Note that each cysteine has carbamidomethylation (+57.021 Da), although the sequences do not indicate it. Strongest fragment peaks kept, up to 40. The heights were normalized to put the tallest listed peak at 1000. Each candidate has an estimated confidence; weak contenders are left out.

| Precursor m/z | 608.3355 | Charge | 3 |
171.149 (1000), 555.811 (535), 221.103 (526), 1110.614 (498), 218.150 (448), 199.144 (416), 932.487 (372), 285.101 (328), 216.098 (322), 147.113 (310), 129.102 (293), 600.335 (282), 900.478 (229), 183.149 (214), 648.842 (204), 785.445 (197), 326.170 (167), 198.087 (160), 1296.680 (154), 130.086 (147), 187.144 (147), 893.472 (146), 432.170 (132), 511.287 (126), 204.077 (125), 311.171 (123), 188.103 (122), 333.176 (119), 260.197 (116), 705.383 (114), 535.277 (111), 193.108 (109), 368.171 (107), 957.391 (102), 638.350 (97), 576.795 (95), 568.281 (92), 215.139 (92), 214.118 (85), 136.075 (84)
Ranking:
- VVNTLGEPIDGKGPIDAK: firm
Chemical formula: C80H135N21O27
Intensity explained: 68%
Backbone bonds with an ion: 10 of 17
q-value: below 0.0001
Source protein: ATP synthase subunit alpha (atpA, B6EHT9)
Assigned peaks:
mz,ion
129.102,y(1)-H2O
130.086,y(1)-NH3
147.113,y(1)
171.149,a(2)
187.144,TL-CO internal
188.103,NT-CO internal
198.087,NT-H2O internal
199.144,b(2)
214.118,VN internal
215.139,TL internal
216.098,NT internal
218.150,y(2)
326.170,PID internal
333.176,y(3)
511.287,PIDGK internal
555.811,y(11)++
600.335,y(6)
648.842,y(13)++
705.383,y(14)++
785.445,y(8)
900.478,y(9)
1110.614,y(11)
1296.680,y(13)
Probably mixed in: M[+15.9949]HFFTYNLK/2 at m/z 608.79, with y(2) 260.197, b(2) 285.101, b(3) 432.170, y(5) 638.350, y(7) 932.487, b(7) 957.391

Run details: Source species: Aliivibrio salmonicida LFI1238. Recorded for this sample: strain: LFI1238; medium: minimal medium with 1% beta-chitin as sole carbon source; time: mid-exponential phase. For digestion, trypsin was used. Fragmentation by HCD; spectra measured on Q Exactive.